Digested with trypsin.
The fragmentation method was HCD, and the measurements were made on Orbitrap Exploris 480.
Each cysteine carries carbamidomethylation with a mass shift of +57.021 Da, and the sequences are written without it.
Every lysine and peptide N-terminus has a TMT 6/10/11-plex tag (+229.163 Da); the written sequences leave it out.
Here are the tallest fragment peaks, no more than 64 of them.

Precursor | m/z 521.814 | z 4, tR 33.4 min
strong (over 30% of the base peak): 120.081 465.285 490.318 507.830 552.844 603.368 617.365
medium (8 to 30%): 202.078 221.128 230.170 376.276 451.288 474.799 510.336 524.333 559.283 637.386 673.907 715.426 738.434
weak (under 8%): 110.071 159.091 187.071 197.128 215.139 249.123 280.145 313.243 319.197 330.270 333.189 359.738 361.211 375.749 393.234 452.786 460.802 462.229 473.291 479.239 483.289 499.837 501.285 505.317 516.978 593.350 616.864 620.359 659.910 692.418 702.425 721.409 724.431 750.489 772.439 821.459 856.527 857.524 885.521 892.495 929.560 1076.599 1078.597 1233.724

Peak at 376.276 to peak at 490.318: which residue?
The gap comes to 114.042. The residue that fits is asparagine (N), residue mass 114.043.

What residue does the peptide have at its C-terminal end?
Lysine, written K.

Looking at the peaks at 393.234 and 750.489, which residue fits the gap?
For a gap of 357.255, the match is lysine (K) with a TMT 6/10/11-plex tag, with residue mass 357.258.

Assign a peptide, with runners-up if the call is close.
YKPTVGEITFNK
Chance of being right: 99%

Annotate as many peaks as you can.
617.365 [b(7)++]; 490.318 [y(2)]; 120.081 [imm. F]; 552.844 [b(6)++]; 637.386 [y(3)]; 230.170 [whole tag]; 376.276 [y(1)]; 474.799 [b(4)++]; 524.333 [b(5)++]; 673.907 [b(8)++]; 221.128 [int TF-CO]; 715.426 [b(9)-H2O++]; 738.434 [y(4)]; 473.291 [y(2)-NH3]; 375.749 [b(2)++]; 724.431 [b(9)++]; 187.071 [int GE]; 750.489 [b(2)]; 1233.724 [b(7)]; 197.128 [int IT-H2O]; 393.234 [b(1)]; 215.139 [int IT]; 249.123 [int TF]; 620.359 [y(3)-NH3]; 721.409 [y(4)-NH3]; 361.211 [y(4)-NH3++]; 319.197 [y(3)++]

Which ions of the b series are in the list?
b1, b2, b4, b5, b6, b7, b8 and b9.

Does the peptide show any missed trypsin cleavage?
No missed sites.